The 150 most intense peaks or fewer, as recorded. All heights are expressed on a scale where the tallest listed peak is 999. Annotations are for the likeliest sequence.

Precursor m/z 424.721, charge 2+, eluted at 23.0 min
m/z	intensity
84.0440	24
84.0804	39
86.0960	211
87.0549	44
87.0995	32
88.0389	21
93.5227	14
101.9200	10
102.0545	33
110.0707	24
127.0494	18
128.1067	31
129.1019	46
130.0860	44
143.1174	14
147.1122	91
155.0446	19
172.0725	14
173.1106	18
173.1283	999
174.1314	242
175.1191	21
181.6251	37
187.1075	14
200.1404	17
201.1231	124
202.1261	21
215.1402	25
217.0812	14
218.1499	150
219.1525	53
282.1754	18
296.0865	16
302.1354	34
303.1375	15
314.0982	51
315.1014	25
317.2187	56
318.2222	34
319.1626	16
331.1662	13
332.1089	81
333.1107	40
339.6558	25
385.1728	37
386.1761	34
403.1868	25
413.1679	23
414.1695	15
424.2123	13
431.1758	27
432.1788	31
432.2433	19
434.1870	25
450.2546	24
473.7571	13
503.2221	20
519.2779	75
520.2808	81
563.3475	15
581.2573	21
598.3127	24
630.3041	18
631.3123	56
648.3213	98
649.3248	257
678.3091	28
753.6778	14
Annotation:
84.04,imm E-H2O
84.08,imm K-NH3
86.10,imm L/I
87.10,imm L/I M+1
88.04,imm D
102.05,imm E
129.10,y1-H2O
130.09,y1-NH3
147.11,y1
173.13,a2
174.13,a2 M+1
200.14,y2-H2O
201.12,b2
202.13,b2 M+1
217.08,int. ES
218.15,y2
219.15,y2 M+1
302.14,int. SDV
303.14,int. SDV M+1
314.10,int. ESD-H2O
315.10,int. ESD-H2O M+1
317.22,y3
332.11,int. ESD
333.11,int. ESD M+1
431.18,int. ESDV
432.24,y4
519.28,y5
630.30,y6-H2O
648.32,y6
Putative peptide: SLESDVAK 99%
Modified residues: none
Calculated monoisotopic mass: 847.4287 Da
Bond coverage: 6 of 7
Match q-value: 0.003
Neutral mass: 847.427 Da

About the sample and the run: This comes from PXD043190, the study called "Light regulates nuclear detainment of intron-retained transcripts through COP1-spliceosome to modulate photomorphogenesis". The sample was prepared from Arabidopsis thaliana. Sample conditions: genotype: DCS2 overexpression (YFP tag); treatment: immunoprecipitation bait DCS2 (YFP tag). Protease for the digest: trypsin. Note that the data were acquired on Orbitrap Fusion with HCD fragmentation.